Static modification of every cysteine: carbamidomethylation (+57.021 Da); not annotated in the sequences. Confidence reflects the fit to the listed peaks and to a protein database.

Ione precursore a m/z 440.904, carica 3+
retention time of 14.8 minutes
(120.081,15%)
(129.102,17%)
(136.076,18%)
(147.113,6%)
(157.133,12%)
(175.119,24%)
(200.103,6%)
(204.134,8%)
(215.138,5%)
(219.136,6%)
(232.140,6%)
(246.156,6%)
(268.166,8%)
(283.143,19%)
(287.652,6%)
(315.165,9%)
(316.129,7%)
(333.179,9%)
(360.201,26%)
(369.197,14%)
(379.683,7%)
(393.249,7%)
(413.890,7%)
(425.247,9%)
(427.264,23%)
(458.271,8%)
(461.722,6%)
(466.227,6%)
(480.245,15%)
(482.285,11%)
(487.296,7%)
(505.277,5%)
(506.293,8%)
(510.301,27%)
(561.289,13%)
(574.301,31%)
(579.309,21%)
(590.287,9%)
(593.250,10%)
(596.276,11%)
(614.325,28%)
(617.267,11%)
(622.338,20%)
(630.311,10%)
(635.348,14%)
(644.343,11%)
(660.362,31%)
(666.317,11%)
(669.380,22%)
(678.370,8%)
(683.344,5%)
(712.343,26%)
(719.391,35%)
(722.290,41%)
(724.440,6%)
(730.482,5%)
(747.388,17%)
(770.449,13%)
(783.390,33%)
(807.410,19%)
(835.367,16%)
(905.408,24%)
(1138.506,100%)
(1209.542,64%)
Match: KLNAM(ox)PAVFEGK (probable, 90%)
Modified residues: oxidation on M5 | Formula: C59H97N15O17S | Calculated mass: 1319.6908 Da | Intensity explained: 18% | Observed mass: 1319.690 Da | Order not fixed by the main ion series: K1-A4, P6-A7
Annotation: b5 = 574.30, b5-CH4SO = 510.30, b4 = 427.26, y5 = 579.31, y1-H2O = 129.10, y4 = 480.25, immonium F = 120.08, y3 = 333.18, y3-H2O = 315.17, y2 = 204.13, b5²⁺ = 287.65, y1 = 147.11
Probable co-eluting peptide: LASEDEERAFR (3+), giving y1 = 175.12, y5 = 678.37, y6 = 807.41, y9 = 1138.51, y10 = 1209.54

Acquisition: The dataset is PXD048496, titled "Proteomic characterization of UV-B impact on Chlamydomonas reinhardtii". Species: Chlamydomonas reinhardtii. Conditions of this sample: material: cells, membrane-enriched pellet; treatment: control (UV-B blocked); time: 16 h; medium: High Salt Medium. For digestion, trypsin was used. The instrument in this experiment was Q Exactive HF.